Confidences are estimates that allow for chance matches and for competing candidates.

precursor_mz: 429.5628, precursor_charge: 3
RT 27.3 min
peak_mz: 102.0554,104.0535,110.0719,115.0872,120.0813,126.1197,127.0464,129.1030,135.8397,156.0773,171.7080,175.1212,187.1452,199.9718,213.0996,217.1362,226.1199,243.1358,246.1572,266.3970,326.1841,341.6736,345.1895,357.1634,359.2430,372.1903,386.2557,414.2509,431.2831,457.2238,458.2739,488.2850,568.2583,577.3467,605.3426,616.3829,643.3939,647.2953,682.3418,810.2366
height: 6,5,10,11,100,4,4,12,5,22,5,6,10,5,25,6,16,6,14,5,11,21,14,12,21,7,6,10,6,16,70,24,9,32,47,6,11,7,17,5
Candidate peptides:
#1 RSTIFPQMIGH (0.99)
Elemental formula: C57H91N17O15S
Calculated monoisotopic mass: 1285.6601 Da
Share of listed intensity explained: 68%
Backbone bonds with an ion: 7 of 10
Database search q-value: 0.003
Termini: one end was not made by the enzyme
Order taken from the database: R1-T3, P6-Q7
Peak identities: y1 = 156.0773; y2 = 213.0996; y3 = 326.1841; y4 = 457.2238; y6 = 682.3418; y6^2 = 341.6736; b3 = 345.1895; b4 = 458.2739; b5 = 605.3426; y5-17 = 568.2583; a5 = 577.3467; int(PQ) = 226.1199; int(PQM) = 357.1634; immonium M = 104.0535; immonium H = 110.0719; immonium F = 120.0813

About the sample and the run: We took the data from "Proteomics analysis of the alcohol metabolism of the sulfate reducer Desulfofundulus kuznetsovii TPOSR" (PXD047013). The sample analysed here came from Desulfofundulus sp. TPOSR. Experimental condition: strain: TPOSR (DSM 110707); genome: GCF_011393055.1; material: cells; treatment: lactate (20 mM) as electron donor; time: mid-exponential phase. The digestion used trypsin. Tandem mass spectra were obtained on Orbitrap Exploris 480 by means of HCD fragmentation.